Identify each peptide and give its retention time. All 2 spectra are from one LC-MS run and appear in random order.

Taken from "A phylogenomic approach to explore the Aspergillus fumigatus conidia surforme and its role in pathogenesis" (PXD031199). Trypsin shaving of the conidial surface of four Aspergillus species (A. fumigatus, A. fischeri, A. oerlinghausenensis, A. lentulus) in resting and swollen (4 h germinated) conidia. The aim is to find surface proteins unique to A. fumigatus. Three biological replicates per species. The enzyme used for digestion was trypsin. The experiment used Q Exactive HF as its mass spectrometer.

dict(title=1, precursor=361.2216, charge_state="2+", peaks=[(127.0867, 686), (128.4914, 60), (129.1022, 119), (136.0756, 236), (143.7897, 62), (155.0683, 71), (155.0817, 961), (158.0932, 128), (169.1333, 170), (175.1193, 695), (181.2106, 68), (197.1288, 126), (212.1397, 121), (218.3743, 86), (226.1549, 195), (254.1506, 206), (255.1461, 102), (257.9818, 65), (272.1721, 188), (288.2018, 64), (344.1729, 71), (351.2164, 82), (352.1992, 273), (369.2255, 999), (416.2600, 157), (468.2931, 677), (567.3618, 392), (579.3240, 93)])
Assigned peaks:
m/z 175.1193: y1
m/z 272.1721: y2
m/z 369.2255: y3
m/z 468.2931: y4
m/z 567.3618: y5
m/z 155.0817: b2
m/z 254.1506: b3
m/z 158.0932: y1-NH3
m/z 255.1461: y2-NH3
m/z 351.2164: y3-H2O
m/z 352.1992: y3-NH3
m/z 127.0867: a2
m/z 226.1549: a3
m/z 169.1333: int(PV-CO)
m/z 197.1288: int(PV)
Top hit: GPVVPPR
Probability correct: 99%
RT (min): 25.8

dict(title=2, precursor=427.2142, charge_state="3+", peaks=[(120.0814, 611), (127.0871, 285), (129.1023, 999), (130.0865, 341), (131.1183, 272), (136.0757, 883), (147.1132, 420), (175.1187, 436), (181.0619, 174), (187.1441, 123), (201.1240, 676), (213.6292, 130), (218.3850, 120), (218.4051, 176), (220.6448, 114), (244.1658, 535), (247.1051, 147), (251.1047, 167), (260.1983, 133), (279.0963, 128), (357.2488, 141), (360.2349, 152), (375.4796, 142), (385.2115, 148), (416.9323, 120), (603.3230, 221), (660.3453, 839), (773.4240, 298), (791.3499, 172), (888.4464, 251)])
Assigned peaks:
m/z 175.1187: y1
m/z 360.2349: y3
m/z 603.3230: y6
m/z 660.3453: y7
m/z 773.4240: y8
m/z 888.4464: y9
m/z 791.3499: b8
m/z 201.1240: a2
m/z 251.1047: int(YD-CO)
m/z 279.0963: int(YD)
m/z 136.0757: imm Y
Top hit: VEYDLGGGEGKR
Probability correct: 99%
RT (min): 28.6